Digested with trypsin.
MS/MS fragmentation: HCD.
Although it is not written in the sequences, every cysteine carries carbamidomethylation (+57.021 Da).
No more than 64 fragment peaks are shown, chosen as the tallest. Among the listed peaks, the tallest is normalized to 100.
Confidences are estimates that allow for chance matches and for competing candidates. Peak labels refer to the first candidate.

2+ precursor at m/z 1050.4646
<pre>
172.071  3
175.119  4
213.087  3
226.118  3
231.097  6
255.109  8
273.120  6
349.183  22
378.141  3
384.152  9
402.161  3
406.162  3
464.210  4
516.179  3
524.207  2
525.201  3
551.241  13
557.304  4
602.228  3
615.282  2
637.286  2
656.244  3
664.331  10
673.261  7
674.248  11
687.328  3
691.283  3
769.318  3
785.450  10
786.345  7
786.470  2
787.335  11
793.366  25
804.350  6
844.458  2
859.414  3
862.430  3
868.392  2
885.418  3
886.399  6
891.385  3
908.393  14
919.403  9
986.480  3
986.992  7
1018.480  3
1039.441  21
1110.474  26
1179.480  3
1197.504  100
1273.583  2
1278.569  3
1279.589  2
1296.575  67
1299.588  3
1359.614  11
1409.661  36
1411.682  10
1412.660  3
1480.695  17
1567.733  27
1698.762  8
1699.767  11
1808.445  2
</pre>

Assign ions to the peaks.
y1 +R (175.119) | y3 +SS (349.183) | y4 +D (464.210) | y5 +S (551.241) | y6 +I (664.331) | y7 +E (793.366) | y8 +D (908.393) | y9 +M (1039.441) | y10 +A (1110.474) | y11 +S (1197.504) | y12 +V (1296.575) | y13 +L (1409.661) | y14 +A (1480.695) | y15 +S (1567.733) | y16 +M (1698.762) | b2 +GN (172.071) | b3 +T (273.120) | b4 +E (402.161) | b8 (804.350) | y11-H2O (1179.480) | y12-H2O (1278.569) | b3-H2O (255.109) | b4-H2O (384.152) | b5-NH3 (516.179) | b6-H2O (602.228) | b7-H2O (673.261) | b7-NH3 (674.248) | b8-H2O (786.345) | b8-NH3 (787.335) | b9-H2O (885.418) | b9-NH3 (886.399) | internal TE-H2O (213.087) | internal TE (231.097) | y16 isotope (1699.767)

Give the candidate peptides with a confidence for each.
GNTEMSALVSAMDEISDSSR, probability 0.99

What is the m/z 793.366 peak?
The peak at m/z 793.366 is the ion y7, which here means the last 7 residues (EISDSSR), charge 1+.

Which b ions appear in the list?
b2, b3, b4 and b8.

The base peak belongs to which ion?
m/z 1197.504 is identified as y11, representing the last 11 residues (SAMDEISDSSR), charge 1+.

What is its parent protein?
MCP methyl chemotaxis protein (mcp, Q6MKA4, Bdellovibrio bacteriovorus), residues 422 to 441.